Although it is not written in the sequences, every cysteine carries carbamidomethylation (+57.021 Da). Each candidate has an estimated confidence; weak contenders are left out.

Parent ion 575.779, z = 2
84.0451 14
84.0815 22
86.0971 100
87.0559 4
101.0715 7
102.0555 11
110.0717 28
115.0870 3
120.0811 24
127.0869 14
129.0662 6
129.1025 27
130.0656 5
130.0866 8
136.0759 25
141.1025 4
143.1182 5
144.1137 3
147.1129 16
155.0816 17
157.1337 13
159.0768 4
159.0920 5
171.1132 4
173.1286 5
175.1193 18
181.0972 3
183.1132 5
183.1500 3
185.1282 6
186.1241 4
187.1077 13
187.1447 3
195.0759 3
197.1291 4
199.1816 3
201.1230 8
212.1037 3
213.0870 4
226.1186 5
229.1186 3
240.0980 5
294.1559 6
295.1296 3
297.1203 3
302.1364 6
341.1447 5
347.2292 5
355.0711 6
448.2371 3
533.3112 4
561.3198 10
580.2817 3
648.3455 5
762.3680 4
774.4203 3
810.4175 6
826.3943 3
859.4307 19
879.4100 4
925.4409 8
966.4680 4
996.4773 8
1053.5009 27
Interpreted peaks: 86.0971 L/I immonium, 1053.5009 y9+, 129.1025 y1-H2O+, 136.0759 Y immonium, 84.0815 K-NH3 immonium, 155.0816 b2+, 147.1129 y1+, 127.0869 a2+, 201.1230 int SL, 996.4773 y8+, 925.4409 y7+, 130.0866 y1-NH3+, 101.0715 int GA-CO, 129.0662 int GA, 810.4175 y6+, 341.1447 b4+, 173.1286 int SL-CO, 226.1186 b3+, 347.2292 y3+, 159.0920 W immonium, 183.1132 int SL-H2O, 533.3112 y4+, 87.0559 N immonium
ID: PGADYNWSLK (secure)
Modifications: none
Molecular formula: C53H75N13O16
Theoretical neutral mass: 1149.5455 Da
Matched intensity: 55%
Neutral mass: 1149.543 Da
Residues the ladder does not order: Y5-N6, S8-L9

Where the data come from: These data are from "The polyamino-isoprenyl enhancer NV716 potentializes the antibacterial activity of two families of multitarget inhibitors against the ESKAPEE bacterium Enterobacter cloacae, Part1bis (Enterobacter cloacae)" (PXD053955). The analysed material came from Enterobacter cloacae. Protease used: trypsin. MS instrument: Q Exactive Plus. Fragment peaks have been charge-reduced to 1+ wherever their charge could be determined.